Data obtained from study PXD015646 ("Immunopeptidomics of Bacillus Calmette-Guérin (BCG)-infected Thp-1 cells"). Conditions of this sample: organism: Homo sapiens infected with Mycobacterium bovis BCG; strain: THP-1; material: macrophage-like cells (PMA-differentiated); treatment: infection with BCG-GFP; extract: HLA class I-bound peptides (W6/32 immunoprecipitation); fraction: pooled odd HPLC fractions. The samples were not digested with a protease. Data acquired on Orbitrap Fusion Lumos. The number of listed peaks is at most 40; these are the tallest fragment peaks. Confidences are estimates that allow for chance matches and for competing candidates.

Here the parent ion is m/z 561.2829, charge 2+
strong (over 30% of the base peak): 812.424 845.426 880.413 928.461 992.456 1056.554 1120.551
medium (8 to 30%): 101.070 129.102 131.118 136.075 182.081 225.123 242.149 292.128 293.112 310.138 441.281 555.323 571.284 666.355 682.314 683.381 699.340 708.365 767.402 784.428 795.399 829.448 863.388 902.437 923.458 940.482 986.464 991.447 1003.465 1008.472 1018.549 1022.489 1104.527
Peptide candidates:
* LQKANQEQY, probability 0.99
PTMs: none | Mass error: -0.0 ppm | Share of listed intensity explained: 42% | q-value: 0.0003 | From protein: Mortality factor 4-like protein 1 (MORF4L1, Q9UBU8) | Protein positions: 115-123 | Precursor neutral mass: 1120.551 Da
Labelled peaks: 182.08 (y(1)) | 310.14 (y(2)) | 880.41 (y(7)) | 1008.47 (y(8)) | 242.15 (b(2)) | 441.28 (b(4)) | 555.32 (b(5)) | 683.38 (b(6)) | 812.42 (b(7)) | 940.48 (b(8)) | 292.13 (y(2)-H2O) | 293.11 (y(2)-NH3) | 863.39 (y(7)-NH3) | 991.45 (y(8)-NH3) | 225.12 (b(2)-NH3) | 666.36 (b(6)-NH3) | 795.40 (b(7)-NH3) | 923.46 (b(8)-NH3) | 784.43 (a(7)) | 101.07 (imm. Q) | 136.08 (imm. Y)